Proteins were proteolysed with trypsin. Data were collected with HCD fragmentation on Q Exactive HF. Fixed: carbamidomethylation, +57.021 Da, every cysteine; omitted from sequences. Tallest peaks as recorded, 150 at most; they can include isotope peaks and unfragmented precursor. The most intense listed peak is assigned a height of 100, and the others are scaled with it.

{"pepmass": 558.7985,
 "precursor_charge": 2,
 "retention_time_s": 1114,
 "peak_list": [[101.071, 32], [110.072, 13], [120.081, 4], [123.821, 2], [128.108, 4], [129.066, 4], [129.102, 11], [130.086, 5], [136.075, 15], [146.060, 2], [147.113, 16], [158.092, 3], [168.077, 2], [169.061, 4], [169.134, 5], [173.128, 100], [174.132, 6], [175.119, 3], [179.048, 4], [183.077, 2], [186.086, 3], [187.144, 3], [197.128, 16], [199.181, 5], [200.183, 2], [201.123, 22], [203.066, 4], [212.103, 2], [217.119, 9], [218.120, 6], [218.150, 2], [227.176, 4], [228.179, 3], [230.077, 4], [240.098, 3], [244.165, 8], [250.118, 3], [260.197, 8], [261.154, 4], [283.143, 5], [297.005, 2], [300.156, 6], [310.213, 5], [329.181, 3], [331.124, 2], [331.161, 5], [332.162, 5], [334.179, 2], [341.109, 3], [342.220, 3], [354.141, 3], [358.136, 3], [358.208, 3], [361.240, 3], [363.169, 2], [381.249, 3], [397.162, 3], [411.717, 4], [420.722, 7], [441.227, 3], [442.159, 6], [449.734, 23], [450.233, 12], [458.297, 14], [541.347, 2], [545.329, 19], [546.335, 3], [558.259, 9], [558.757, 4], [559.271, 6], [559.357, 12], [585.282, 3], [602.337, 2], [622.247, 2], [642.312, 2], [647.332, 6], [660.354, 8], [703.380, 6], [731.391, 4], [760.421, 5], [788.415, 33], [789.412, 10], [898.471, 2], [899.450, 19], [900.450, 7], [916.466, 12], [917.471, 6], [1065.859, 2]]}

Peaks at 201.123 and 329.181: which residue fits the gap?
Between the peaks lies a gap of 128.058, matching glutamine (Q), for which the residue mass is 128.059.

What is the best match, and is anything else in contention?
SIQGADSPTLK (very high, 99%)

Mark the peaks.
101.071 imm(Q), 129.066 int GA, 129.102 y1-H2O, 130.086 y1-NH3, 147.113 y1, 158.092 int QG-CO, 173.128 a2, 174.132 a2 isotope, 186.086 int QG, 201.123 b2, 203.066 int DS, 260.197 y2, 329.181 b3, 331.124 int GADS, 361.240 y3, 449.734 y9-H2O 2+, 450.233 y9-H2O 2+ isotope, 458.297 y4, 545.329 y5, 546.335 y5 isotope, 660.354 y6, 731.391 y7, 788.415 y8, 789.412 y8 isotope, 898.471 y9-H2O, 899.450 y9-NH3, 900.450 y9-NH3 isotope, 916.466 y9, 917.471 y9 isotope